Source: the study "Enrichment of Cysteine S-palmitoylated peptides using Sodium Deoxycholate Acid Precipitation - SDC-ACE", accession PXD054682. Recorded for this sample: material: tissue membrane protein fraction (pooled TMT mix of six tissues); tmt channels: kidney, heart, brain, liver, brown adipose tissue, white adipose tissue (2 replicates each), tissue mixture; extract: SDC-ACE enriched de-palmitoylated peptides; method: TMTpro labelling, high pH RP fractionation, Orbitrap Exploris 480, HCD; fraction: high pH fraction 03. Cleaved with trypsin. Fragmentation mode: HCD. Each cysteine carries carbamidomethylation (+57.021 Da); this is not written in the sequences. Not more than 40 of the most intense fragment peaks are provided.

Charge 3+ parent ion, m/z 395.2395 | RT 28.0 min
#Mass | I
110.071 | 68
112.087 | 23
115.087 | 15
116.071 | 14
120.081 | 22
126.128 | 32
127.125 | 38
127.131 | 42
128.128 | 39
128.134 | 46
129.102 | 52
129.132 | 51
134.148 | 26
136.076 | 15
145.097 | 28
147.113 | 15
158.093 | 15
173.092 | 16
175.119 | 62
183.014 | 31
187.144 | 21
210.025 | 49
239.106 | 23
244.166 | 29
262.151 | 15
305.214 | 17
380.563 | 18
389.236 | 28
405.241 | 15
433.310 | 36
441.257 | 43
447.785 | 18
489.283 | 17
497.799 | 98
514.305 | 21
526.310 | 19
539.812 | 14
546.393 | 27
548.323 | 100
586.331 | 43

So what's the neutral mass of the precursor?
Take the m/z, subtract 1.00728, multiply what remains by 3, and you get 1182.697 Da.

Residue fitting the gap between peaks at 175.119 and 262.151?
The residue mass of serine (S) is 87.032, which matches the gap of 87.032.

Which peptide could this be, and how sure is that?
ATLRRPNISR [very high]

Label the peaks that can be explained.
112.087 = imm(R-NH3) | 145.097 = a2 | 158.093 = y1-NH3 | 173.092 = b2 | 175.119 = y1 | 262.151 = y2 | 389.236 = p-H2O^3+ | 405.241 = b7^2+ | 441.257 = y7-NH3^2+ | 489.283 = y4 | 497.799 = y8-NH3^2+ | 548.323 = y9-NH3^2+ | 586.331 = y5

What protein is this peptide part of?
Extracellular calcium-sensing receptor (Casr, Q9QY96, Mus musculus), residues 887 to 896.

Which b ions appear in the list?
b2 and b7.

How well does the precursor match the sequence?
With a calculated m/z of 395.2388, the error comes to +1.8 ppm.